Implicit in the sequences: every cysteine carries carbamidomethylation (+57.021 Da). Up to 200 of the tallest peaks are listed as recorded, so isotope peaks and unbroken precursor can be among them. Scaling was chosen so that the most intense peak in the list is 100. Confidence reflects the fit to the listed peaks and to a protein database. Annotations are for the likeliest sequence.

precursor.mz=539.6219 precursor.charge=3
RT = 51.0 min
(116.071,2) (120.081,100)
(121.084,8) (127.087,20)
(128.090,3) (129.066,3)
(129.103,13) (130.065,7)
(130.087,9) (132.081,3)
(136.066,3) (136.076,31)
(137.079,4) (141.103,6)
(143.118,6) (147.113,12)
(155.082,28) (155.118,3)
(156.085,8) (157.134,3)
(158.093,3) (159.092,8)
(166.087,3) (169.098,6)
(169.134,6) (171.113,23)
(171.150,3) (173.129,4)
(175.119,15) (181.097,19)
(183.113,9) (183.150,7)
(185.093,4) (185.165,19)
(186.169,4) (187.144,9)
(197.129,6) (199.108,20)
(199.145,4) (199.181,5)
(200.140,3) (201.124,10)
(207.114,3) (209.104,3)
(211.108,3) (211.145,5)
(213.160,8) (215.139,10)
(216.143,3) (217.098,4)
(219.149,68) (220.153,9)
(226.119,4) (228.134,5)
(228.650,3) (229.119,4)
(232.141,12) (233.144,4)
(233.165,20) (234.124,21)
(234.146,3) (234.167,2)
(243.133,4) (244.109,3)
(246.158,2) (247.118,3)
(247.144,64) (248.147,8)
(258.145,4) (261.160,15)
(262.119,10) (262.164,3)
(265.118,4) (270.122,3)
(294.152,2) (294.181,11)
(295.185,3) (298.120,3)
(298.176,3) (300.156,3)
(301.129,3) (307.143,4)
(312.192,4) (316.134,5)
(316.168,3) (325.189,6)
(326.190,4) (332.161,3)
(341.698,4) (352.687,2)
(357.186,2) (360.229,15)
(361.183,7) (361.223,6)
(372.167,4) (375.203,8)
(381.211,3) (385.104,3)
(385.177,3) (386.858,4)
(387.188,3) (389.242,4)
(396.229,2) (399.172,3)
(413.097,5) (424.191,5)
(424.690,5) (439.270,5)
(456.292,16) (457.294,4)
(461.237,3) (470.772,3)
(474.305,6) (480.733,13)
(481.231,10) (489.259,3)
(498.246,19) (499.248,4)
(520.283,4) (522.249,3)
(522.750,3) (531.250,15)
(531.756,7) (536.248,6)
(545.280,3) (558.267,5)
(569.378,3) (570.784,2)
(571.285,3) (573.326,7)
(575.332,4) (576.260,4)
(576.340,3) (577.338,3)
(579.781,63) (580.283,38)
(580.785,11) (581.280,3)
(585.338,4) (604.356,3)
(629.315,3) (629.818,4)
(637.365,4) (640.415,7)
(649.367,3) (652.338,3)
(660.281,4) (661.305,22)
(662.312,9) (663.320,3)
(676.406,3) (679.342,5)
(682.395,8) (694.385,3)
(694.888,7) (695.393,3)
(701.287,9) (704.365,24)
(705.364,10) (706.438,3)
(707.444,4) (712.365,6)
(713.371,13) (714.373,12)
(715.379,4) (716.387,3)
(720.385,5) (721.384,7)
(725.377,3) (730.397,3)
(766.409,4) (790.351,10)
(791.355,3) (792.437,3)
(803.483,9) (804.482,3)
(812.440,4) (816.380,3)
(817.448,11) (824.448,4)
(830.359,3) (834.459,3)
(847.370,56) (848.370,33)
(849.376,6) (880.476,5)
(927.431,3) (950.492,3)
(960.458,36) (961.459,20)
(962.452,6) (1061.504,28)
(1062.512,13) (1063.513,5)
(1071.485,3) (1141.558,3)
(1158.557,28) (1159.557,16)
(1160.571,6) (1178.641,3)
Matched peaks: 175.119: y1 +R, 232.141: y2 +G, 361.183: y3 +E, 181.097: y3^2, 498.246: y4 +H, 661.305: y5 +Y, 790.351: y6 +E, 847.370: y7 +G, 424.191: y7^2, 960.458: y8 +L, 480.733: y8^2, 1061.504: y9 +T, 531.250: y9^2, 1158.557: y10 +P, 579.781: y10^2, 629.315: y11^2 +V, 247.144: b2 +VF, 360.229: b3 +I, 158.093: y1-NH3, 522.249: y9-H2O^2, 570.784: y10-H2O^2, 219.149: a2, 143.118: internal-LG-CO, 169.134: internal-VP-CO, 171.113: internal-LG, 185.165: internal-IV-CO, 187.144: internal-TL-CO, 197.129: internal-VP, 199.108: internal-PT, 213.160: internal-IV, 215.139: internal-TL, 233.165: internal-FI-CO, 261.160: internal-FI, 294.181: internal-PTL-H2O, 298.176: internal-VPT, 300.156: internal-LGE, 301.129: internal-YH, 312.192: internal-PTL, 120.081: imm F, 136.076: imm Y, 121.084: imm F M+1, 137.079: imm Y M+1, 186.169: internal-IV-CO M+1, 216.143: internal-TL M+1, 220.153: a2 M+1, 233.144: y2 M+1, 234.167: internal-FI-CO M+1, 248.147: b2 M+1, 262.164: internal-FI M+1, 295.185: internal-PTL-H2O M+1, 424.690: y7^2 M+1, 481.231: y8^2 M+1, 499.248: y4 M+1, 522.750: y9-H2O^2 M+1, 531.756: y9^2 M+1, 571.285: y10-H2O^2 M+1, 580.283: y10^2 M+1, 580.785: y10^2 M+2, 629.818: y11^2 M+1, 662.312: y5 M+1, 663.320: y5 M+2, 791.355: y6 M+1, 848.370: y7 M+1, 849.376: y7 M+2, 961.459: y8 M+1, 1062.512: y9 M+1, 1063.513: y9 M+2, 1159.557: y10 M+1
Likeliest peptide: VFIVPTLGEYHEGR [99%]
Modifications: none
Molecular formula: C75H113N19O21
Matched intensity: 60%
Bonds covered: 12 of 13
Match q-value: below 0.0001
Stretches of unproven order: V1-F2
Looks chimeric with: QWYEAHYALPLAR/3 at m/z 539.95, with 246.158: y2, 456.292: y4, 569.378: y5, 640.415: y6, 803.483: y7

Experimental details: Protease used: trypsin. MS/MS fragmentation: HCD.